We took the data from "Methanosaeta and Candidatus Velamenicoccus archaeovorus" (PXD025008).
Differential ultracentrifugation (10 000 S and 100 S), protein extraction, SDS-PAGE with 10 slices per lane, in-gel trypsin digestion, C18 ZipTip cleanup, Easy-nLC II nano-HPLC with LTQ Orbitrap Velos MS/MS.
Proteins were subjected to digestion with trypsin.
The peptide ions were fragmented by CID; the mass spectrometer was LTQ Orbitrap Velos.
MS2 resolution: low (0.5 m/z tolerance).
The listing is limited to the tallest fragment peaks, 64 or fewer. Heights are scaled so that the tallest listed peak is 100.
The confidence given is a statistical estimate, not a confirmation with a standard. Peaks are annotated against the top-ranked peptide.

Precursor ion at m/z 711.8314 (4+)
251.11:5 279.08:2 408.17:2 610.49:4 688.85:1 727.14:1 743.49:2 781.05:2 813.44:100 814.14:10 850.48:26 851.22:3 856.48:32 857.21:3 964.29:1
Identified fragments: a2 at 251.11, b2 at 279.08, b3 at 408.17, y21³⁺ at 813.44, y22-H2O³⁺ or y22-NH3³⁺ at 850.48, y22³⁺ at 856.48
Candidates, best first:
  DYEPLYHPDYVFDQVEQADKTGSK, 90%
Mods: none
Share of listed intensity explained: 86%
Bond coverage: 2 of 23
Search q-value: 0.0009
Neutral mass: 2843.296 Da
Order not fixed by the main ion series: D1-Y2, P4-K24